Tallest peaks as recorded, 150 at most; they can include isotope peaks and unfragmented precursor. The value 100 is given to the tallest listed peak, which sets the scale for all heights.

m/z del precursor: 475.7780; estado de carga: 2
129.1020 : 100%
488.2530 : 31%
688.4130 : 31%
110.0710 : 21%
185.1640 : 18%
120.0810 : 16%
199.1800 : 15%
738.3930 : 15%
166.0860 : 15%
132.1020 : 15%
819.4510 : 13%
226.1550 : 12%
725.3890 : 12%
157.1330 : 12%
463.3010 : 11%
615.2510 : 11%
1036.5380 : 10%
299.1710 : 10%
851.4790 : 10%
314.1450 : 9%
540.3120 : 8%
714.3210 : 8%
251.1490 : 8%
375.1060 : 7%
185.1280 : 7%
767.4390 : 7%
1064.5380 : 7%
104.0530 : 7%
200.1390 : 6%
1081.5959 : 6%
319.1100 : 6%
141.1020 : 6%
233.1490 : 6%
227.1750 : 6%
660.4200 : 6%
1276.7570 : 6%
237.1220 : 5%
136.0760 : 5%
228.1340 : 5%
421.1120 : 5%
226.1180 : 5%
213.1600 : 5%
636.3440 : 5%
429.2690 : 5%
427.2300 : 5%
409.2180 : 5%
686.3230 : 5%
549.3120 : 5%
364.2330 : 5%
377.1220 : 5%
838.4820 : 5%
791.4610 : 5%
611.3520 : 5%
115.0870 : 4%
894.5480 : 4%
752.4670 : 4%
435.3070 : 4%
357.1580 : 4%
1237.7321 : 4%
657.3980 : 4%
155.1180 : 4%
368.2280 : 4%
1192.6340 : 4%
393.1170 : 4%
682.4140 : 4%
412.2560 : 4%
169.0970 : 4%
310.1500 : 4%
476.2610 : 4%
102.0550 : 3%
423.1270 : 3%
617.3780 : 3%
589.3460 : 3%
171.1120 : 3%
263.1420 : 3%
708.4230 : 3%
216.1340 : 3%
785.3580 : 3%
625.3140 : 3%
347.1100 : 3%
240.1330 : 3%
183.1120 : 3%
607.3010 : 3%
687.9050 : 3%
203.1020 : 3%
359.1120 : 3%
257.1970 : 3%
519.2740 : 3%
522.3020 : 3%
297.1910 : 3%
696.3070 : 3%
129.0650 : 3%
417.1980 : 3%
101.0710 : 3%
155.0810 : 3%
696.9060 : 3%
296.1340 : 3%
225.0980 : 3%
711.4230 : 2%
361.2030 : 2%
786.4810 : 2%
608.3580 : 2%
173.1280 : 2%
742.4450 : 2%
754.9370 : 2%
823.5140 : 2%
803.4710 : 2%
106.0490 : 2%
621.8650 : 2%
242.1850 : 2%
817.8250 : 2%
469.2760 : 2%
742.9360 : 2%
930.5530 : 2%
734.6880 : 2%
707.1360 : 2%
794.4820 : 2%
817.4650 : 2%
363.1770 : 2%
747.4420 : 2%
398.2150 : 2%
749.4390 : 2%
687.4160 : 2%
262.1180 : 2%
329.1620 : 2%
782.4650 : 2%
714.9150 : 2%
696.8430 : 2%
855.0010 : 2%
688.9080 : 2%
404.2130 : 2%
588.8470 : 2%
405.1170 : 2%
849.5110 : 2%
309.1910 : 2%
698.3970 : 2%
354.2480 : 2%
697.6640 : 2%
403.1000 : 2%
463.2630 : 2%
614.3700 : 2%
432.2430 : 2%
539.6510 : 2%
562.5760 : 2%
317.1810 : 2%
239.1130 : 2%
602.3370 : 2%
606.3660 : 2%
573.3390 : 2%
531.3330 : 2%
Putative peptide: VIIHPGAML (confidence 99%)
Modifications: none
Calculated monoisotopic mass: 949.5419 Da
Error: -0.5 ppm
Intensity explained: 26%
Source protein: WD repeat and FYVE domain-containing protein 3 (WDFY3, Q8IZQ1)
Location: 845-853
Stretches of unproven order: P5-G6
Assignments:
- y1, 132.10
- y2, 263.14
- y5, 488.25
- y6, 625.31
- y7, 738.39
- y8, 851.48
- b2, 213.16
- b4, 463.30
- b6, 617.38
- b6++, 309.19
- b7, 688.41
- b8, 819.45
- a2, 185.16
- a4, 435.31
- a7, 660.42
- a8, 791.46
- internal PGA, 226.12
- internal PGAM, 357.16
- internal HPGA, 363.18
- internal IIH, 364.23
- immonium M, 104.05
- immonium H, 110.07

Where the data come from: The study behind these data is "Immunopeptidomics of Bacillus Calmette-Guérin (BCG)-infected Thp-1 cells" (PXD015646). No protease step here; the peptides were measured undigested. Acquisition instrument: Orbitrap Fusion Lumos.